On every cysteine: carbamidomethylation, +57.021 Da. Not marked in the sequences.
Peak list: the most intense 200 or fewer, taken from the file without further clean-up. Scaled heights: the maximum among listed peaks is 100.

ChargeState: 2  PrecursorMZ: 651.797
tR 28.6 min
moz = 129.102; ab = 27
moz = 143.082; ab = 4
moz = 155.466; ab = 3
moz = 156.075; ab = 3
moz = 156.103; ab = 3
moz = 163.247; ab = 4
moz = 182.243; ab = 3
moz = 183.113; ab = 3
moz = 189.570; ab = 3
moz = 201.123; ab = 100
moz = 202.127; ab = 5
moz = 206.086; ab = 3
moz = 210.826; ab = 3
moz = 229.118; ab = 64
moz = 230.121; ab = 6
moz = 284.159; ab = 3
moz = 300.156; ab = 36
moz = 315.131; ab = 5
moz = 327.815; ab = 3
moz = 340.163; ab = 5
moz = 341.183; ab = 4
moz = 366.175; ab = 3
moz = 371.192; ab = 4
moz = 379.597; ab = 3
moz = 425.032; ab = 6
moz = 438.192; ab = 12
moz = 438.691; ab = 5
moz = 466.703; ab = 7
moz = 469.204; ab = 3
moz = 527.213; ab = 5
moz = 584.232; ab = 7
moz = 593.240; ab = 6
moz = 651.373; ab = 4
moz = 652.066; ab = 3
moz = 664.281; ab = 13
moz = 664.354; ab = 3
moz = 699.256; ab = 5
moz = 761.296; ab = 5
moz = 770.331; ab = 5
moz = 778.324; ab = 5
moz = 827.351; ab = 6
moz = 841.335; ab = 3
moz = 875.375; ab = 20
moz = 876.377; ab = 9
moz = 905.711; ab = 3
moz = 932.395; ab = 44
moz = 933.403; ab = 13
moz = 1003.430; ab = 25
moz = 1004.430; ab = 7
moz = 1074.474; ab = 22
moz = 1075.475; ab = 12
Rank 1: DIAAGPNAEDDKS
Match probability: 99%
Next best: none
Mods: none; Chemical formula: C52H83N15O24; Theoretical neutral mass: 1301.5735 Da; Share of listed intensity explained: 78%; Cleavages seen: 7 of 12; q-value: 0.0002; Species: Trichoplusia ni; Precursor neutral mass: 1301.579 Da; Order not fixed by the main ion series: D1-I2, E9-S13
What each peak is: 143.082 internal AA | 201.123 a2+ | 202.127 a2+ isotope | 229.118 b2+ | 230.121 b2+ isotope | 300.156 b3+ | 315.131 internal NAE | 340.163 internal AGPN | 371.192 b4+ | 438.192 y8++ | 438.691 y8++ isotope | 466.703 y9++ | 527.213 internal PNAED | 593.240 y5+ | 664.281 y6+ | 761.296 y7-NH3+ | 778.324 y7+ | 875.375 y8+ | 876.377 y8+ isotope | 932.395 y9+ | 933.403 y9+ isotope | 1003.430 y10+ | 1004.430 y10+ isotope | 1074.474 y11+ | 1075.475 y11+ isotope

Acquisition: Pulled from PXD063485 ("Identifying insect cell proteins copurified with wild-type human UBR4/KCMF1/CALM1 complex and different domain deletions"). The sample was sourced from Trichoplusia ni. Sample conditions: strain: High Five cells; material: purified recombinant human UBR4/KCMF1/CALM1 complex with copurified insect proteins; extract: HisTrap affinity and size-exclusion purification. Proteins were subjected to digestion with Asp-N. Run on Orbitrap Exploris 480, fragmented with HCD.